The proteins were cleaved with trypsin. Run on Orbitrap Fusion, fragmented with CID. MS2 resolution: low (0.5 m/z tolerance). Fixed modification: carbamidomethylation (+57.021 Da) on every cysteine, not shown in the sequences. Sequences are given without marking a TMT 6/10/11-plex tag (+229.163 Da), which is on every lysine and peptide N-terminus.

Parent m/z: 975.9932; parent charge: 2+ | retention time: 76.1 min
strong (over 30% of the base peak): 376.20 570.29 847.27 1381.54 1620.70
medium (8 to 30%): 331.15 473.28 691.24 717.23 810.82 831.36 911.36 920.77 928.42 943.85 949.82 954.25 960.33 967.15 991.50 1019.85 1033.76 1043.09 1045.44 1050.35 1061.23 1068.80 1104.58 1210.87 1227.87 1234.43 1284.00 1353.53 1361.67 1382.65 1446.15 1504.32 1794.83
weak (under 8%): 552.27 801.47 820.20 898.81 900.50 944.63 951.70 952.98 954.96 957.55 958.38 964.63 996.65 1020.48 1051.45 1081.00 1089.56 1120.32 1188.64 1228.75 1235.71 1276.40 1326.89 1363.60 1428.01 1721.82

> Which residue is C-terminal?
That is lysine (K).

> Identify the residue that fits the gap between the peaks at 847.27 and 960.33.
A residue mass of 113.08, that of leucine or isoleucine (L/I), matches the observed gap of 113.06.

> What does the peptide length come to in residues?
13 residues.

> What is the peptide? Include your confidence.
TPSCGDICNFPPK [confident, 99%]

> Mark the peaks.
b1+ (331.15) | y1+ (376.20) | y2+ (473.28) | y3-H2O+ (552.27) | y3+ (570.29) | y4+ (717.23) | y12++ (810.82) | y5+ (831.36) | b6+ (847.27) | b7+ (960.33) | precursor-H2O++ (967.15) | y6+ (991.50) | y7+ (1104.58) | b8+ (1120.32) | b9+ (1234.43) | a10+ (1353.53) | b10-H2O+ (1363.60) | b10+ (1381.54) | b10+ M+1 (1382.65) | y12+ (1620.70)

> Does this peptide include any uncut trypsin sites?
No missed cleavages.

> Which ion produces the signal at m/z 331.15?
That's b1+ at m/z 331.15, in other words the first residue (T), charge 1+.

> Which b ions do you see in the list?
b1, b6, b7, b8, b9 and b10.

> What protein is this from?
C4b-binding protein alpha chain (C4BPA, P04003), residues 419 to 431.